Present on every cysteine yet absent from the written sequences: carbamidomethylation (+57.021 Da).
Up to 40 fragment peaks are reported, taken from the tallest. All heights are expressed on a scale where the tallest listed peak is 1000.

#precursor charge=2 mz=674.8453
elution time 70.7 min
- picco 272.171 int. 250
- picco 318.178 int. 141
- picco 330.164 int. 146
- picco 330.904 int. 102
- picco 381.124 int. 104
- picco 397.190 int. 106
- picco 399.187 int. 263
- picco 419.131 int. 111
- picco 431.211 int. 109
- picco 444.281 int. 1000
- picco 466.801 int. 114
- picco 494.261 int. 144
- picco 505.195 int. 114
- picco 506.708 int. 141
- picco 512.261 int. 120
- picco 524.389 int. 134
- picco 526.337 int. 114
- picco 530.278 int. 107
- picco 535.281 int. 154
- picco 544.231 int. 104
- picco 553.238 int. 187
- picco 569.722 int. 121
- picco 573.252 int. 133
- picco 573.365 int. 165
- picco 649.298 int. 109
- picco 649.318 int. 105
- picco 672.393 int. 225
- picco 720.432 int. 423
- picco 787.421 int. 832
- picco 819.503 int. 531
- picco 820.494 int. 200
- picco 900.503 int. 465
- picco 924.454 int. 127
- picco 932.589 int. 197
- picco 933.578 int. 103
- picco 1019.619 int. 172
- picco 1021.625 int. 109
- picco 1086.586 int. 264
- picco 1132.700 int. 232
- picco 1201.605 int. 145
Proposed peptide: FDWLDLDPLSK (99%)
Modified residues: none
Formula: C64H93N13O19
Calculated mass: 1347.6711 Da
Precursor error: +3.7 ppm
Matched intensity: 37%
Labelled peaks: 444.281 (y4); 535.281 (y9-NH3^2+); 672.393 (y6); 787.421 (y7); 900.503 (y8); 1086.586 (y9); 1201.605 (y10)

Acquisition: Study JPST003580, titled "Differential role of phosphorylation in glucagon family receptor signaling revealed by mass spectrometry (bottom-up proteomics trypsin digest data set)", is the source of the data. The sample comes from Homo sapiens. The peptides result from digestion with trypsin.